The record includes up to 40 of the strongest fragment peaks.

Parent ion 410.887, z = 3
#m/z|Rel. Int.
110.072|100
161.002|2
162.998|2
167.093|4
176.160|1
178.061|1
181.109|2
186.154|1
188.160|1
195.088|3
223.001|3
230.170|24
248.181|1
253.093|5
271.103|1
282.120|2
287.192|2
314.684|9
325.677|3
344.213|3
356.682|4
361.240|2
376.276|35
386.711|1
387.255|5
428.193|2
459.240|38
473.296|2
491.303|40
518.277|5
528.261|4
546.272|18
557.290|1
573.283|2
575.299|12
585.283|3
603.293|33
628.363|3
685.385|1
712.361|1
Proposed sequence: (tmt)-GGDSGHDK(tmt) (confidence 99%)
Modified residues: a TMT 6/10/11-plex tag on the N-terminus and a TMT 6/10/11-plex tag on K8
Theoretical neutral mass: 1229.6406 Da
Intensity explained: 91%
Backbone bonds with an ion: 7 of 7
Protein match: Ribosomal protein S6 kinase alpha-5 (RPS6KA5, O75582)
Location: 227-234
Taxon: Homo sapiens
Neutral mass: 1229.639 Da
Order not shown by the fragments: none
Fragment annotation: 110.072: Imm-H; 167.093: int GH-CO; 195.088: int GH; 230.170: cleaved tag; 253.093: int HD; 282.120: int SGH; 287.192: b1; 314.684: y3^2; 344.213: b2; 376.276: y1; 386.711: y5^2; 428.193: b7^2; 459.240: b3; 473.296: y2-H2O; 491.303: y2; 518.277: a4; 528.261: b4-H2O; 546.272: b4; 575.299: a5; 585.283: b5-H2O; 603.293: b5; 628.363: y3; 685.385: y4

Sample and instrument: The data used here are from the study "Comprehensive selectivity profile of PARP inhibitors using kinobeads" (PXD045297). The material is from Homo sapiens. The sample: material: lysate mix of HEK293, K-562, HepG2 cells and placenta; method: kinobeads pull-down, TMT labelled. The digestion used trypsin.